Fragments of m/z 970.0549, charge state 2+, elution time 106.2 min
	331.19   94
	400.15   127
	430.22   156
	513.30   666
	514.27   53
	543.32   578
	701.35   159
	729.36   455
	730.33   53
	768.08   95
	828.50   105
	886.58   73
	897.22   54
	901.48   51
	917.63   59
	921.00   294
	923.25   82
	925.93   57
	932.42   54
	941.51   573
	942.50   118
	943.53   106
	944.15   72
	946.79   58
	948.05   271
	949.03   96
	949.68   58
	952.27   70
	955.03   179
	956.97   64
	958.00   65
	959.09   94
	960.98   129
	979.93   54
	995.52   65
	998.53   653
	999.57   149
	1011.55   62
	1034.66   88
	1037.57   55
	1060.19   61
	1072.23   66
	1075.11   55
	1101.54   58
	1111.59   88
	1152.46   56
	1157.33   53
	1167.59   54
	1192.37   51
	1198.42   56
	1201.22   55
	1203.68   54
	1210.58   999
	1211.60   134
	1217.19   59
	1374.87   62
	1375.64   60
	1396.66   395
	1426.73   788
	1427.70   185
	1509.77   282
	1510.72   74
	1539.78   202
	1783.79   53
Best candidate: (tmt)-TVLWPN(deam)GLSLDIPAGR
Estimated confidence: low
Neutral mass: 1938.095 Da
Matched peaks:
- 400.15: y4
- 513.30: y5
- 828.50: y8
- 1210.58: y12
- 1396.66: y13
- 1509.77: y14
- 331.19: b1
- 430.22: b2
- 543.32: b3
- 729.36: b4
- 1111.59: b8
- 1426.73: b11
- 1539.78: b12
- 701.35: a4
- 941.51: y9 or b6
- 998.53: y10 or b7
- 960.98: prec-18^2
- 514.27: y5 isotope
- 730.33: b4 isotope
- 1211.60: y12 isotope
- 1427.70: b11 isotope
- 1510.72: y14 isotope

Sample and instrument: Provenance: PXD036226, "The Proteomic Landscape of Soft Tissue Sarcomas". Biological source: Homo sapiens. Experimental condition: material: formalin-fixed paraffin-embedded tumour tissue; clinical group: soft tissue sarcoma; mixed: 10 sarcoma patient samples plus pooled reference; fraction: high-pH fraction 05. Digestion of the proteins employed trypsin. The peptide ions were fragmented by CID; the mass spectrometer was Orbitrap Fusion Lumos. Fragments were measured at unit resolution, so match them within 0.5 m/z.